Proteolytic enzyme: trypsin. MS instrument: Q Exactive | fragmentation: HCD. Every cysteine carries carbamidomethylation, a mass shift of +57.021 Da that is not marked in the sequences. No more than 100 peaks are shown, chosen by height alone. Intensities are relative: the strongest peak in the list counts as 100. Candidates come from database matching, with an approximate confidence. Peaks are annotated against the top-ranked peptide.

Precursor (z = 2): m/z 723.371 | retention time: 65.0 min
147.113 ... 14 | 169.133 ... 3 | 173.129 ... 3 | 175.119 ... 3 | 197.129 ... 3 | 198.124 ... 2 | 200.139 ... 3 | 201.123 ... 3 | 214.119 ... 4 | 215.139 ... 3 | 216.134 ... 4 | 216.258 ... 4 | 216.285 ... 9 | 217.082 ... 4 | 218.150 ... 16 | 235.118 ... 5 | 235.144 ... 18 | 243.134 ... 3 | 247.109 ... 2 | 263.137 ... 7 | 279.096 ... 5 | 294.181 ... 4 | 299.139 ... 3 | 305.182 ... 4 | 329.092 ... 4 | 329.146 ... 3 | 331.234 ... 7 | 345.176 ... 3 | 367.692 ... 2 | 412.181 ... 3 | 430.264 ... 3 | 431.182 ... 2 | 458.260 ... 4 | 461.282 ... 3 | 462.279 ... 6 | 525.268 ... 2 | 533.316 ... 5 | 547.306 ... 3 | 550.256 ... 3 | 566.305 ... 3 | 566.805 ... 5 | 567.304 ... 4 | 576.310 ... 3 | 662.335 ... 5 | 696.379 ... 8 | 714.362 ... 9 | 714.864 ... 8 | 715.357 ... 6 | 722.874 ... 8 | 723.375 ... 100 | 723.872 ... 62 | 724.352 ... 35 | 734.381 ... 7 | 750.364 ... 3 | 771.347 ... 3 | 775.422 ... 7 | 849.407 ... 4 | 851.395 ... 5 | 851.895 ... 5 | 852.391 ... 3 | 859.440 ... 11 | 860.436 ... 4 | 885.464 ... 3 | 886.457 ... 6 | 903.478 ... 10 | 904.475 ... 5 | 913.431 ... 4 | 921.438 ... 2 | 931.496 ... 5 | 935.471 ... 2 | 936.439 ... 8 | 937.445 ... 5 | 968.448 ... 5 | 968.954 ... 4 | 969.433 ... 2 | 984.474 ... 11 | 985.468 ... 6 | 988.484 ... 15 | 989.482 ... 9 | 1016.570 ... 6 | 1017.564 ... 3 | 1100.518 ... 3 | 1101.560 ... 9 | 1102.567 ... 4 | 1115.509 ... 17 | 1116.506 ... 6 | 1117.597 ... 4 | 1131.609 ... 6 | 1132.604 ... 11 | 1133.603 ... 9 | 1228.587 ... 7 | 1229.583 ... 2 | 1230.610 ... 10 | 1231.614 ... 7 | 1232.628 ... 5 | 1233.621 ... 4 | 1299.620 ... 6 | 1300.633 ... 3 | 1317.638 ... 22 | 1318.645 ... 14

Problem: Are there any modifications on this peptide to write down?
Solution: No.

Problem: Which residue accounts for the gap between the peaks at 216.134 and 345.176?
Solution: The difference is 129.042, which corresponds to glutamate (E), residue mass 129.043.

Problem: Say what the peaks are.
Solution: y1 147.113; y2 218.150; y3 331.234; y4 462.279; y5 533.316; y6 696.379; y7 859.440; y8 988.484; y9 1101.560; y10 1230.610; y11 1317.638; b2 216.134; b3 345.176; b4 458.260; b6 750.364; b7 913.431; b8 984.474; b9 1115.509; b10 1228.587; b11 1299.620; y2-H2O 200.139; y2-NH3 201.123; b2-H2O 198.124; a4 430.264; parent-H2O^2 714.362; parent^2 723.375; int. EI-CO 215.139; int. SE 217.082; int. EI 243.134; parent-H2O^2 isotope 714.864; parent^2 isotope 723.872; y7 isotope 860.436; y8 isotope 989.482; y9 isotope 1102.567; b9 isotope 1116.506; b10 isotope 1229.583; y10 isotope 1231.614; b11 isotope 1300.633; y11 isotope 1318.645

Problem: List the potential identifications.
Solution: KSEIEYYAMLAK
Confidence in the match: firm
Next best: none
Probable second peptide in the scan: VNDTIQIDLETGK (2+), giving b2 214.119; y3 305.182; b3 329.146; y5 547.306; y6 662.335; y7 775.422; y8 903.478